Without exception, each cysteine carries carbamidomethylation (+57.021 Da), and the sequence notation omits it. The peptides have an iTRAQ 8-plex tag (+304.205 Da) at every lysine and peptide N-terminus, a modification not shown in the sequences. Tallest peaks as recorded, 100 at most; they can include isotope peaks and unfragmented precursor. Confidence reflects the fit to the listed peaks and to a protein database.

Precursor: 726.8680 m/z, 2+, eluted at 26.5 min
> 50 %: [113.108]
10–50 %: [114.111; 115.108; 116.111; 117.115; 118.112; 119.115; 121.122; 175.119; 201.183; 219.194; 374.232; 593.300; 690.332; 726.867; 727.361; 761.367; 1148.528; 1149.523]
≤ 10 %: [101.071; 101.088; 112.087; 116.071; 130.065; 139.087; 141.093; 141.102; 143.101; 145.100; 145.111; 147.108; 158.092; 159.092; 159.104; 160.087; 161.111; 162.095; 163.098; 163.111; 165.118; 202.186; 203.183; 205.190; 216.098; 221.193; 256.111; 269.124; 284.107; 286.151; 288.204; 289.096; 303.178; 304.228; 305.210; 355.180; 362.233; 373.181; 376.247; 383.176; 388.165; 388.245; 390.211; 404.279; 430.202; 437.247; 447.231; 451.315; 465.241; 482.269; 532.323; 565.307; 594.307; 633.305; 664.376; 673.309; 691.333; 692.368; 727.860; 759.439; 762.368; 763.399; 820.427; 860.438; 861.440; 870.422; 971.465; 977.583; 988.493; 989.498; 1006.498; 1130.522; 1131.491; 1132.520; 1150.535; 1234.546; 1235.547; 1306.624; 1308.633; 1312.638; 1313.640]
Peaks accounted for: 175.119 [y1 +R], 303.178 [y2 +Q], 390.211 [y3 +S], 447.231 [y4 +G], 633.305 [y5 +W], 690.332 [y6 +G], 761.367 [y7 +A], 860.438 [y8 +V], 988.493 [y9 +Q], 465.241 [b1 +C], 593.300 [b2 +Q], 692.368 [b3 +V], 763.399 [b4 +A], 820.427 [b5 +G], 1006.498 [b6 +W], 158.092 [y1-NH3], 286.151 [y2-NH3], 373.181 [y3-NH3], 430.202 [y4-NH3], 673.309 [y6-NH3], 971.465 [y9-NH3], 437.247 [a1], 565.307 [a2], 664.376 [a3], 726.867 [precursor^2], 101.071 [imm(Q)], 112.087 [imm(R-NH3)], 159.092 [imm(W)], 305.210 [cleaved tag], 113.108 [reporter ion], 114.111 [reporter ion], 115.108 [reporter ion], 116.111 [reporter ion], 117.115 [reporter ion], 118.112 [reporter ion], 119.115 [reporter ion], 121.122 [reporter ion], 594.307 [b2 iso1], 691.333 [y6 iso1], 762.368 [y7 iso1], 861.440 [y8 iso1], 989.498 [y9 iso1]
Sequence: CQVAGWGSQR, probability 99%
Precursor mass error: -2.2 ppm; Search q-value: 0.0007; Protein's organism: Homo sapiens; Measured neutral mass: 1451.721 Da

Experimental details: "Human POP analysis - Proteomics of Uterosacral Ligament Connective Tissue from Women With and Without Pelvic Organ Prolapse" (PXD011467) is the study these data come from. The sample was prepared from Homo sapiens. Conditions of this sample: material: uterosacral ligament connective tissue. Proteins were cut into peptides with trypsin. Acquisition instrument: Q Exactive.